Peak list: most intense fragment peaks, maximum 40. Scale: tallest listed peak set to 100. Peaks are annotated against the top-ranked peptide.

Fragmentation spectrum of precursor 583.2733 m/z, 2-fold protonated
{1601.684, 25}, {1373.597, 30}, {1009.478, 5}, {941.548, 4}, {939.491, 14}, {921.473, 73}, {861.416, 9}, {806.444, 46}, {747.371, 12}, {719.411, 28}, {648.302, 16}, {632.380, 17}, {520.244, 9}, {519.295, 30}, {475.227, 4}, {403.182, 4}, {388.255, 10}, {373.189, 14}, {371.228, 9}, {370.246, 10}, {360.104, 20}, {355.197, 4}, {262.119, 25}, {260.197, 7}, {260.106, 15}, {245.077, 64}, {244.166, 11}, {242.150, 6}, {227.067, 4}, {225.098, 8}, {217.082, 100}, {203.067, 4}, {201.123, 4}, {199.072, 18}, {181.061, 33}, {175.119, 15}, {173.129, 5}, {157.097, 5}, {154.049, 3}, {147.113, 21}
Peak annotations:
m/z 147.113: y_1
m/z 173.129: int SL-CO
m/z 201.123: int SL
m/z 203.067: int DS
m/z 217.082: a_2
m/z 227.067: b_2-H2O
m/z 242.150: int QL
m/z 245.077: b_2
m/z 260.106: int MQ
m/z 260.197: y_2
m/z 360.104: b_3
m/z 370.246: y_3-H2O
m/z 371.228: y_3-NH3
m/z 373.189: int LMQ
m/z 388.255: y_3
m/z 403.182: int DSSL
m/z 519.295: y_4
m/z 632.380: y_5
m/z 719.411: y_6
m/z 806.444: y_7
m/z 921.473: y_8
Matches:
1. DEDSSLMQLK, 99%
Modifications: none
Monoisotopic mass: 1164.5333 Da
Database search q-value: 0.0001

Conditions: Organism(s): Mus musculus. Experimental condition: material: RNA pull-down eluate from differentiated neuronal cell lysate; extract: desthiobiotinylated RNA affinity purification. Peptides were generated by digestion with trypsin. Instrument: Q Exactive HF. The peak lists were processed by MaxQuant, which moves fragments of known charge to their 1+ m/z.